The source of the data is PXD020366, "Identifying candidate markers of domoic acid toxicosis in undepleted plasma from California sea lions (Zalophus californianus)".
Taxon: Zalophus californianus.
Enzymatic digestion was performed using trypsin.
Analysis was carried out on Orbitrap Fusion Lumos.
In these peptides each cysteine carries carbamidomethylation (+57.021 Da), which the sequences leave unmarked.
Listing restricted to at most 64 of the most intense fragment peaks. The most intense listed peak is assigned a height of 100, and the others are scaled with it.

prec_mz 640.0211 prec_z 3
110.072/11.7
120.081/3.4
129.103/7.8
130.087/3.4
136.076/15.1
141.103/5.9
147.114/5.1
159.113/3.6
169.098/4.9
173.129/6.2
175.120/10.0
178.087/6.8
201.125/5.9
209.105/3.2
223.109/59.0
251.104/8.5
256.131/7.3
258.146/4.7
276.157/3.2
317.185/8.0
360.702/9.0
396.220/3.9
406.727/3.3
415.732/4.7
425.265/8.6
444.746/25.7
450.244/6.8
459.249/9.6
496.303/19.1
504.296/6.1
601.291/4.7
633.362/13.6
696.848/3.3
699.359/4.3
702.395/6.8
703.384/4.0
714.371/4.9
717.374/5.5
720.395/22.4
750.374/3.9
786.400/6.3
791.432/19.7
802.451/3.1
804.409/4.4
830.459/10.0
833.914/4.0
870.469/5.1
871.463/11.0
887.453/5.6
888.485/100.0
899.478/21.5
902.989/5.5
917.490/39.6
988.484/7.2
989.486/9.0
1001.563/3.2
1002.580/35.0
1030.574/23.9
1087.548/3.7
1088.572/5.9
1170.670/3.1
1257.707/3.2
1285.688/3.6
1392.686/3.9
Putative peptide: LSFRPTQSLPASHAHLR
Confidence in the match: 0.99
Mods: none | Error: +4.2 ppm | Explained intensity: 71% | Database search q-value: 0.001 | From protein: Alpha-2-macroglobulin (LOC113922167, A0A6J2D0A8) | Position in protein: 570-586 | Protein's organism: Zalophus californianus | Peptide ends: one end was not made by the enzyme | Residues whose order the peaks leave open: F3-R4, P5-T6, H15-L16
Peak labels:
ion	m/z
y1	175.120
y3	425.265
y4	496.303
y5	633.362
y5++	317.185
y6	720.395
y6++	360.702
y7	791.432
y7++	396.220
y8	888.485
y8++	444.746
y9	1001.563
y16++	902.989
b2	201.125
b4	504.296
b6	702.395
b7	830.459
b7++	415.732
b8	917.490
b8++	459.249
b9	1030.574
b12	1285.688
y8-H2O	870.469
y8-NH3	871.463
b7-H2O++	406.727
b8-H2O	899.478
b8-H2O++	450.244
a2	173.129
a9	1002.580
a12	1257.707
internal PA-CO	141.103
internal PA	169.098
internal HA	209.105
internal PAS	256.131
internal PASHAH	601.291
immonium H	110.072
immonium F	120.081